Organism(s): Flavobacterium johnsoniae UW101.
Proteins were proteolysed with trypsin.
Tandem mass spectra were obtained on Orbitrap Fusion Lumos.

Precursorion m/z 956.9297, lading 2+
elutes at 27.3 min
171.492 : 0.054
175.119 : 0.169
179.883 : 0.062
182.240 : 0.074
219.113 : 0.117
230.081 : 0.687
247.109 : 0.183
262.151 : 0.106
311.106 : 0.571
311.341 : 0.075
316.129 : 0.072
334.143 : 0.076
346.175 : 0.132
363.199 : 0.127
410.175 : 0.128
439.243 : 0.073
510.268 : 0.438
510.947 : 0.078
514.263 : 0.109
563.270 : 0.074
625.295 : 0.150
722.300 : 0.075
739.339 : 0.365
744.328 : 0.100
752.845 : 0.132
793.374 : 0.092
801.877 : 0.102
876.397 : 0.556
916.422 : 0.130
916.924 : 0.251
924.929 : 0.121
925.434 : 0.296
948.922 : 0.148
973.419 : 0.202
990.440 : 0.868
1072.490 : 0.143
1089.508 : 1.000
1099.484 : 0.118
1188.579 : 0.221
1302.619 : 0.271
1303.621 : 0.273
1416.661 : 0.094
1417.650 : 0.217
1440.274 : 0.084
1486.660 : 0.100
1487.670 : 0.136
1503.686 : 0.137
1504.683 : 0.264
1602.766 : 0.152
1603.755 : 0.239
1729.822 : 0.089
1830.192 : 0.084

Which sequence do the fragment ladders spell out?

Taking the precursor at m/z 956.9297 with its charge of 2+, we get a neutral mass of 1911.845 Da.

The y ions, taken from the C-terminus, build up from water plus a proton (19.018):
y1 175.119: +156.101 = R
y2 262.151: +87.032 = S
y3 363.199: +101.048 = T
y4 510.268: +147.069 = F
y5 625.295: +115.027 = D
y6 739.339: +114.044 = N
y7 876.397: +137.058 = H
y8 990.440: +114.043 = N
y9 1089.508: +99.068 = V
y10 1188.579: +99.071 = V
y11 1302.619: +114.040 = N
y12 1416.661: +114.042 = N
y13 1503.686: +87.025 = S
y14 1602.766: +99.080 = V
Remainder from the last y ion to MH+: 310.09 = a gap that could be M(+15.99) + Y

b ladder from the N-terminus, baseline proton = 1.007:
b2 311.106: +310.099 = a gap that could be M(+15.99) + Y
b3 410.175: +99.069 = V

Partial sequence: [310.099 Da]VSNNVVNHNDFTSR.

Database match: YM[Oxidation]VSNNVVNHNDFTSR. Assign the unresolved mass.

Gap 310.099 -> YM[Oxidation] (310.099)
Peptide mass: 1911.853 Da (calculated).

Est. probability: 0.99
Peak annotations:
| m/z | ion |
|---|---|
| 175.119 | y1 |
| 247.109 | b2-CH4SO |
| 262.151 | y2 |
| 311.106 | b2 |
| 334.143 | int M[Oxidation]VS |
| 346.175 | y3-NH3 |
| 363.199 | y3 |
| 410.175 | b3 |
| 510.268 | y4 |
| 625.295 | y5 |
| 739.339 | y6 |
| 793.374 | y14-NH3++ |
| 876.397 | y7 |
| 973.419 | y8-NH3 |
| 990.440 | y8 |
| 1072.490 | y9-NH3 |
| 1089.508 | y9 |
| 1188.579 | y10 |
| 1302.619 | y11 |
| 1303.621 | y11 isotope |
| 1416.661 | y12 |
| 1486.660 | y13-NH3 |
| 1487.670 | y13-NH3 isotope |
| 1503.686 | y13 |
| 1602.766 | y14 |